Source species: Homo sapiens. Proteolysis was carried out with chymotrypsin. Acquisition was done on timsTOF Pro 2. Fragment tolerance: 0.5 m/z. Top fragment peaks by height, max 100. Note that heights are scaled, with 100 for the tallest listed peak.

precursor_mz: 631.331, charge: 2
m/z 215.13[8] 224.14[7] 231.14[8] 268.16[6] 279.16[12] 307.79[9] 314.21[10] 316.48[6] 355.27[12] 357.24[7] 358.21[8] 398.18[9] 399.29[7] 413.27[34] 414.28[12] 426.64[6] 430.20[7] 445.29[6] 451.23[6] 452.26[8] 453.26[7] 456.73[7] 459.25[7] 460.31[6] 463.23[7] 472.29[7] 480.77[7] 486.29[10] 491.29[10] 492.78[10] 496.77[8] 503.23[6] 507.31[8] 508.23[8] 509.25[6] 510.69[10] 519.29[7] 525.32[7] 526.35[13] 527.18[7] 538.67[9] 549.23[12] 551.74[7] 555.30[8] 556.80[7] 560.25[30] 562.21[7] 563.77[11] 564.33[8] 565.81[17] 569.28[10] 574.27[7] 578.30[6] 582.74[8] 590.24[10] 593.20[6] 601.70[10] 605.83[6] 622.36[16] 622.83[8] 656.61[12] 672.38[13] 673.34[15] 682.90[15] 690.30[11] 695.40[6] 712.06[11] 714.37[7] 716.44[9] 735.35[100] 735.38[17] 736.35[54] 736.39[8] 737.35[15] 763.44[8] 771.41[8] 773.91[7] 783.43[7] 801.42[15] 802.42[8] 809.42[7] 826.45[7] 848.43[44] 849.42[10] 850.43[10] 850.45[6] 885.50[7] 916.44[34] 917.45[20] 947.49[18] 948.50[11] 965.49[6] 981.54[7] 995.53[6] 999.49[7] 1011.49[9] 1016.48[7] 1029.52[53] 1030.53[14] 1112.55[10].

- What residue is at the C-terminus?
  Residue: leucine or isoleucine (L/I).

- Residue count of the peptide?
  The peptide has 11 residues.

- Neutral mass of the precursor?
  1260.647 Da; that is (m/z − 1.00728) times 2.

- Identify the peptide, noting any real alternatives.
  #1 VKEPAFEDITL, probable, 90%

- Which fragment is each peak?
  1029.52 = b9, 916.44 = b8, 917.45 = b8 13C, 622.36 = p-H2O^2+, 737.35 = y6, 801.42 = b7, 1030.53 = b9 13C, 672.38 = b6, 590.24 = y5, 1112.55 = b10-H2O, 1011.49 = b9-H2O, 507.31 = b5-H2O, 802.42 = b7 13C, 215.13 = y2-H2O, 1016.48 = y9-H2O, 525.32 = b5, 357.24 = b3, 783.43 = b7-H2O

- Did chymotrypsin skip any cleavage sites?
  No cut occurred after F6, so the count is 1.

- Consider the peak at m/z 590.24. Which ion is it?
  The peak at m/z 590.24 is assigned to y5, which represents the last 5 residues (EDITL), charge 1+.

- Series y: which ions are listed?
  y5 and y6.

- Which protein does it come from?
  Pre-mRNA-processing factor 40 homolog A (PRPF40A, O75400), residues 775 to 785.